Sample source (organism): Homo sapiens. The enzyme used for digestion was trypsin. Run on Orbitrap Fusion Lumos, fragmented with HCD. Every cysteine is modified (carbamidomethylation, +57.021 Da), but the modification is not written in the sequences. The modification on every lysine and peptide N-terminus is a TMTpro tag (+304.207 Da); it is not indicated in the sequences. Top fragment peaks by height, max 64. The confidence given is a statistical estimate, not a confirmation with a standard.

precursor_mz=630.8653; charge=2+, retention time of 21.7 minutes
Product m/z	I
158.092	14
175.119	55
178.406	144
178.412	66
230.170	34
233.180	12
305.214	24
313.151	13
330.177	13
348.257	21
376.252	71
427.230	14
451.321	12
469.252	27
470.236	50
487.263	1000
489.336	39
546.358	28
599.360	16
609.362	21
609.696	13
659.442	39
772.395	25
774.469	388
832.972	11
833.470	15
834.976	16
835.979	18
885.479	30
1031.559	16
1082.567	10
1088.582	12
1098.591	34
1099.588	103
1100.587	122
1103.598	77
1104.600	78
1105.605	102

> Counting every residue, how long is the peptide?
The peptide is 10 residues long.

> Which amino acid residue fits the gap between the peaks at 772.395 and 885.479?
Delta = 113.084; match: leucine or isoleucine (L/I) (residue mass 113.084).

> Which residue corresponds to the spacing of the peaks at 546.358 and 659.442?
Difference 113.084, in line with leucine or isoleucine (L/I) (residue mass 113.084).

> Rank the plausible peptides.
ALGLDPSGAR [99%]

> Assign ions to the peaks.
y1-NH3 158.092
y1 175.119
whole tag 305.214
internal PSGA 313.151
a1 348.257
b1 376.252
y5-H2O 469.252
y5-NH3 470.236
y5 487.263
b2 489.336
b3 546.358
b4 659.442
y8 772.395
b5 774.469
y9 885.479

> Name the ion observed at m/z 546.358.
m/z 546.358 is identified as b3, representing the first 3 residues (ALG), charge 1+.

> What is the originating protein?
WD repeat-containing protein 70 (WDR70, Q9NW82), residues 187 to 196.

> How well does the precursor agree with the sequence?
theoretical_mz=630.8652; error=+0.2 ppm.